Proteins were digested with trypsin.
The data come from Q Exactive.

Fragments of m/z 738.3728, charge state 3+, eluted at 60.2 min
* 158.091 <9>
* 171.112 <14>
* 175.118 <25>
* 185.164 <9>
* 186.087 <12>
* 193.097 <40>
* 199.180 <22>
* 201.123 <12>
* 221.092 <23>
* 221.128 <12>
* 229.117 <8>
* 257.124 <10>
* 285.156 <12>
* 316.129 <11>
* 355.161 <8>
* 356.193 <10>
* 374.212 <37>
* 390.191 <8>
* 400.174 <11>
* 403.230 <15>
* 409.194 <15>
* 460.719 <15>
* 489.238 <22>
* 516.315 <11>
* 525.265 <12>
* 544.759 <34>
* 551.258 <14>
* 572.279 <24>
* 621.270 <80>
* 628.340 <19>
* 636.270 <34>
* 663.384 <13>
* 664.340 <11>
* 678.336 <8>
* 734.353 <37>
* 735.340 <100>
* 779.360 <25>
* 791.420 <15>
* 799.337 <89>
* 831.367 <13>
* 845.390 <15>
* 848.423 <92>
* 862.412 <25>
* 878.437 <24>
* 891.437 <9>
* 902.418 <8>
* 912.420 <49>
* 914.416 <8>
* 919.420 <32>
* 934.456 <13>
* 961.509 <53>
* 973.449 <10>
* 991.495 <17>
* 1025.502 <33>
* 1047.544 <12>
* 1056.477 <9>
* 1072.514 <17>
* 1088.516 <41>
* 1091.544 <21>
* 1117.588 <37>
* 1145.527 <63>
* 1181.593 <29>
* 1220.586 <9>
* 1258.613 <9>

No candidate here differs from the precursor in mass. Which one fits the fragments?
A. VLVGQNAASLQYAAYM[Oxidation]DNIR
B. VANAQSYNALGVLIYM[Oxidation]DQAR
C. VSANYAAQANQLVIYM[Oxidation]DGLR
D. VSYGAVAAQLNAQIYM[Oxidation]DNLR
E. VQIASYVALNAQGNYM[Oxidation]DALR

It's B: VANAQSYNALGVLIYM[Oxidation]DQAR. Matching the b and y ions to the spectrum gives 1 for A, 14 for B, 1 for C, 1 for D and 1 for E.

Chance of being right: 99%
Identified fragments: y6-CH4SO (735.340), y7-CH4SO (848.423), y6 (799.337), y8-CH4SO (961.509), y7 (912.420), y3 (374.212), y10-CH4SO (1117.588), b7 (734.353), y5 (636.270), y8 (1025.502), b9 (919.420), y10 (1181.593), y1 (175.118), y5-CH4SO (572.279), y4 (489.238), b11-NH3 (1072.514), b2 (171.112), b8-NH3 (831.367), b3 (285.156), y6++ (400.174), b4 (356.193), internal ANA (257.124), y1-NH3 (158.091)
Another precursor seems to contribute: LGEHNIDVLEGNEQFINAAK/3 at m/z 737.71, with y4 (403.230), y5 (516.315), b5 (551.258), y6 (663.384), b6 (664.340), b7 (779.360), b8 (878.437), y10 (1091.544), y11 (1220.586)